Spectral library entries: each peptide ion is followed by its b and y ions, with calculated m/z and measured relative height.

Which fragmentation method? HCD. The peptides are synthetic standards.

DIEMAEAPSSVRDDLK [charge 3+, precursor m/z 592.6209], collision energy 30
147.1128	78 y1
229.1183	83 b2
260.1969	72 y2
358.1609	70 b3
508.7722	80 y9^2
544.2908	87 y10^2
560.2385	22 b5
608.8120	38 y11^2
644.3306	100 y12^2
709.8508	38 y13^2
774.3721	74 y14^2
1016.5371	76 y9
1087.5742	22 y10

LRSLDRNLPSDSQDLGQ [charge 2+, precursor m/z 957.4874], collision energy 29
147.0764	4 y1
204.0979	4 y2
270.1924	3 b2
317.1819	1 y3
357.2245	1 b3
432.2089	1 y4
470.3085	1 b4
484.7854	1 b8^2
560.2675	1 y5
576.8278	1 b10^2
585.3355	33 b5
634.3413	100 b11^2
647.2995	6 y6
677.8573	2 b12^2
741.4366	3 b6
741.8866	4 b13^2
799.4001	100 b14^2
855.4796	2 b7
855.9421	5 b15^2
884.4528	10 b16^2
900.9454	1 y16^2
946.4113	11 y9
968.5636	4 b8
1059.4952	1 y10
1267.6753	7 b11
1329.6393	17 y12
1644.7823	2 y15

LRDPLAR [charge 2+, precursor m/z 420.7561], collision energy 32
175.1190	37 y1
228.6501	1 y4^2
241.6397	1 b4^2
246.1561	3 y2
270.1924	7 b2
298.1818	1 b5^2
333.7003	1 b6^2
359.2401	2 y3
364.2141	5 y6^2
385.2194	56 b3
456.2929	100 y4
482.2722	5 b4
571.3198	17 y5
595.3562	15 b5
666.3933	15 b6

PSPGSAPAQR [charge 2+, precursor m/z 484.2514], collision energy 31
175.1190	1 y1
185.0921	16 b2
374.2146	1 y3
392.2090	100 y8^2
426.1983	1 b5
435.7250	10 y9^2
471.2674	16 y4
542.3045	5 y5
629.3365	7 y6
686.3580	16 y7
783.4108	35 y8
870.4428	9 y9

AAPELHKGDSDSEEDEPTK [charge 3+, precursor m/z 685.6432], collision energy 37
143.0815	25 b2
147.1128	25 y1
240.1343	5 b3
248.1605	21 y2
345.2133	100 y3
474.2558	28 y4
589.2828	28 y5
718.3254	24 y6
718.8048	17 y13^2
787.3343	29 y14^2
843.8763	20 y15^2
847.3680	15 y7
908.3976	17 y16^2
934.4000	26 y8
956.9240	24 y17^2
1049.4269	9 y9
1136.4590	11 y10
1308.5073	37 y12
1436.6023	15 y13

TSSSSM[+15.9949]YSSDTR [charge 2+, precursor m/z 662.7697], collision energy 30
175.1190	12 y1
189.0870	41 b2
276.1666	100 y2
391.1936	4 y3
438.1818	4 y7^2
478.2256	29 y4
481.6978	17 y8^2
525.2139	10 y9^2
565.2576	69 y5
568.7299	22 y10^2
728.3210	85 y6
875.3564	38 y7
962.3884	60 y8
1049.4204	43 y9
1136.4524	48 y10

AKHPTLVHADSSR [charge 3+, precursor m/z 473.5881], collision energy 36
175.1190	14 y1
200.1394	17 b2
336.6566	62 y6^2
337.1983	7 b3
349.1830	50 y3
386.1908	15 y7^2
442.7329	11 y8^2
464.2100	30 y4
493.2567	19 y9^2
535.2471	83 y5
541.7831	24 y10^2
648.3828	5 b6
672.3060	100 y6
771.3744	37 y7
884.4584	27 y8
985.5061	19 y9
1082.5588	16 y10

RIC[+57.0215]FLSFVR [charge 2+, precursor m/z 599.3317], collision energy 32
175.1190	100 y1
270.1924	2 b2
274.1874	4 y2
389.2074	5 b6^2
421.2558	4 y3
508.2878	7 y4
521.2811	2 y8^2
577.2915	10 b4
621.3719	5 y5
690.3755	14 b5
777.4076	26 b6
924.4760	51 b7
928.4709	31 y7
1023.5444	30 b8
1041.5551	31 y8